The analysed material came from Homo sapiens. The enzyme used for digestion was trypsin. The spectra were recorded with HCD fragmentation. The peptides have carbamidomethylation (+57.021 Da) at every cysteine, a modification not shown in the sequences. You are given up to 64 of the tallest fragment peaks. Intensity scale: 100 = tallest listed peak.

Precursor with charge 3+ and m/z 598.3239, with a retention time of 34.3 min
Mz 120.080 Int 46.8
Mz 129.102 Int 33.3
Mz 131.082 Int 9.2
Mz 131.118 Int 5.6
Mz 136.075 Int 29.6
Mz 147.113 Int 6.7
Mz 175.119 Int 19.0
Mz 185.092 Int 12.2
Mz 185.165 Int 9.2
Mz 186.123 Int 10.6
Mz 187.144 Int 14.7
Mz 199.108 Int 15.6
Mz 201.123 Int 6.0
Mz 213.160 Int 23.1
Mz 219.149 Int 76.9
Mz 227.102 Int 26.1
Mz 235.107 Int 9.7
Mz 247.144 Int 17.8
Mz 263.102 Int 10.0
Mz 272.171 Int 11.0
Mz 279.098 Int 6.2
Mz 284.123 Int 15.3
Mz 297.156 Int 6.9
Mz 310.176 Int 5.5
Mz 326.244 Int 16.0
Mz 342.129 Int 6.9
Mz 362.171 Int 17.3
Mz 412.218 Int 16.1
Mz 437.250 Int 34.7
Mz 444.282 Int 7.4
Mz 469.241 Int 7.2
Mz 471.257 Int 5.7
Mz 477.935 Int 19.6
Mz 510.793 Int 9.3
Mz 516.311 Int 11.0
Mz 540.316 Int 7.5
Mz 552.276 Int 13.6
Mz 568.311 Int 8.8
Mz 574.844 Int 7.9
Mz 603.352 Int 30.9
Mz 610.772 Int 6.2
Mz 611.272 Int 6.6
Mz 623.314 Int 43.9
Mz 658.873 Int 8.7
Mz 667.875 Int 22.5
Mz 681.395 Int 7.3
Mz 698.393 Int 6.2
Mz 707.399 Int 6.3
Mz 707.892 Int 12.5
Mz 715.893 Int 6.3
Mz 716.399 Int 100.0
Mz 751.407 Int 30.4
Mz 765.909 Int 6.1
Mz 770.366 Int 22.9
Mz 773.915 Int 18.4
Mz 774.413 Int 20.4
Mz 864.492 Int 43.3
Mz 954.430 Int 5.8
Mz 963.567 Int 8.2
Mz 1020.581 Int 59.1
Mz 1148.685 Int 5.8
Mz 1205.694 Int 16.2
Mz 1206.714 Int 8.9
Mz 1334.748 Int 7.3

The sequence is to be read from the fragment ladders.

The neutral mass is 1791.950 Da for the 3+ precursor at m/z 598.3239.

Series: y; read from: C-terminus; start: water plus a proton (19.018):
y1 175.119: +156.101 = R
y3 437.250: +262.131 = a gap, perhaps V + Y
y4 552.276: +115.026 = D
y5 623.314: +71.038 = A
y6 751.407: +128.093 = K
y7 864.492: +113.085 = L/I
y8 963.567: +99.075 = V
y9 1020.581: +57.014 = G
y10 1148.685: +128.104 = K
y11 1205.694: +57.009 = G
y12 1334.748: +129.054 = E
End of the y ladder to MH+: 458.21 = residues not identified by this step

b ladder from the N-terminus, baseline proton = 1.007:
b2 247.144: +246.137 = a gap, perhaps F + V
b3 362.171: +115.027 = D

Given the precursor mass, the b ion at 362.171 and the y ion at 1334.748 break bonds that are 97.05 apart: P

So far the sequence reads <gap 246.137>DPEGKGVLKAD<gap 262.131>R, with masses in place of the unread parts. Any L could be I.

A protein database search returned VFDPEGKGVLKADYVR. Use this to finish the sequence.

VF weighs 246.137, for the gap of 246.137.
YV weighs 262.132, for the gap of 262.131.
Calculated mass 1791.952 Da; observed 1791.950 Da.

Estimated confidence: 99%
Assigned peaks:
m/z 120.080: imm(F)
m/z 136.075: imm(Y)
m/z 175.119: y1
m/z 185.165: VL-CO internal
m/z 186.123: GK internal
m/z 199.108: PE-CO internal
m/z 213.160: VL internal
m/z 219.149: a2
m/z 227.102: PE internal
m/z 235.107: FD-CO internal
m/z 247.144: b2
m/z 263.102: FD internal
m/z 279.098: DY internal
m/z 284.123: PEG internal
m/z 342.129: DPE internal
m/z 362.171: b3
m/z 412.218: PEGK internal
m/z 437.250: y3
m/z 469.241: PEGKG internal
m/z 477.935: y13 3+
m/z 510.793: y9 2+
m/z 552.276: y4
m/z 568.311: PEGKGV internal
m/z 574.844: y10 2+
m/z 603.352: y11 2+
m/z 623.314: y5
m/z 658.873: y12-H2O 2+
m/z 667.875: y12 2+
m/z 707.399: y13-H2O 2+
m/z 707.892: y13-NH3 2+
m/z 716.399: y13 2+
m/z 751.407: y6
m/z 773.915: y14 2+
m/z 774.413: y14 2+ isotope
m/z 864.492: y7
m/z 963.567: y8
m/z 1020.581: y9
m/z 1148.685: y10
m/z 1205.694: y11
m/z 1334.748: y12